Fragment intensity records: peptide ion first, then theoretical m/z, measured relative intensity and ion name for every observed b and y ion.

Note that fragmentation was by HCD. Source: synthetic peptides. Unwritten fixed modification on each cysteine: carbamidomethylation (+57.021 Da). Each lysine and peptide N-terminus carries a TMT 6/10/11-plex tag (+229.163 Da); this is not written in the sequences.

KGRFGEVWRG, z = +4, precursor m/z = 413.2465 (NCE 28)
232.140	6	y2
259.148	7	y4^2
267.522	22	b3^3
294.218	14	b1^2
335.552	6	b5^3
378.566	52	b6^3
411.589	29	b7^3
418.220	100	y3
473.615	17	b8^3
517.288	76	y4
532.275	12	y9^2
567.345	7	b6^2
616.879	10	b7^2
646.331	12	y5
703.352	11	y6
850.421	5	y7

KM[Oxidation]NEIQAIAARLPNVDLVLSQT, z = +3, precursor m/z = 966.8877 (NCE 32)
120.066	5	y1
248.124	60	y2
335.156	38	y3
424.757	2	b3^2
448.240	19	y4
489.278	17	b4^2
545.820	26	b5^2
547.309	5	y5
587.428	7	b1
609.849	33	b6^2
645.368	38	b7^2
701.910	26	b8^2
737.429	33	b9^2
772.947	7	b10^2
850.998	24	b11^2
907.540	24	b12^2
961.557	10	y18^2
977.549	2	b4
1013.088	7	b14^2
1062.622	14	b15^2
1120.135	69	b16^2
1176.677	71	b17^2
1218.692	2	b6
1226.212	100	b18^2
1282.754	50	b19^2
1326.270	19	b20^2
1425.806	2	y13
1496.843	5	y14

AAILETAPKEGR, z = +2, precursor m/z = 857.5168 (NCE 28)
175.119	18	y1
232.140	30	y2
301.207	55	b1
361.183	5	y3
372.244	100	b2
485.328	78	b3
494.293	4	y7^2
598.413	33	b4
615.356	5	y9^2
707.417	7	y11^2
727.455	40	b5
741.950	6	b10^2
815.494	39	y5
828.503	20	b6
886.531	21	y6
899.540	20	b7
987.578	49	y7
1116.621	44	y8
1229.705	73	y9
1342.789	34	y10
1353.851	4	b9
1413.826	44	y11
1482.893	7	b10

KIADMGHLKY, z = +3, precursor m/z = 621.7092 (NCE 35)
182.081	10	y1
294.218	12	b1^2
350.760	10	b2^2
386.278	11	b3^2
395.245	13	y4^2
423.755	5	y5^2
443.792	100	b4^2
489.276	8	y6^2
509.312	11	b5^2
537.823	22	b6^2
539.339	47	y2
587.428	8	b1
606.352	47	b7^2
652.423	36	y3
662.894	11	b8^2
700.512	3	b2
789.482	4	y4
846.503	10	y5
886.576	20	b4
977.544	11	y6
1017.617	4	b5
1074.638	10	b6
1092.571	2	y7
1163.608	3	y8
1211.697	2	b7
1276.692	2	y9

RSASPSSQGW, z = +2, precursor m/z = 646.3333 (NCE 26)
205.097	19	y1
262.119	33	y2
386.271	6	b1
390.177	9	y3
408.232	7	b6^2
451.748	15	b7^2
515.778	100	b8^2
544.288	80	b9^2
631.372	40	b4
661.294	36	y6
748.326	9	y7
815.457	12	b6
902.489	25	b7
1030.548	33	b8
1087.569	24	b9

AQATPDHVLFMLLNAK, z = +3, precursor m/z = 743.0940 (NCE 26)
376.276	28	y1
447.313	27	y2
475.748	61	b7^2
525.282	79	b8^2
561.356	84	y3
581.825	85	b9^2
601.351	6	b4
655.359	100	b10^2
674.440	63	y4
720.879	98	b11^2
777.421	91	b12^2
787.524	35	y5
813.430	9	b6
833.963	38	b13^2
890.984	20	b14^2
918.564	26	y6
926.503	18	b15^2
950.489	4	b7
1049.558	3	b8
1065.633	25	y7
1178.717	20	y8
1277.785	2	y9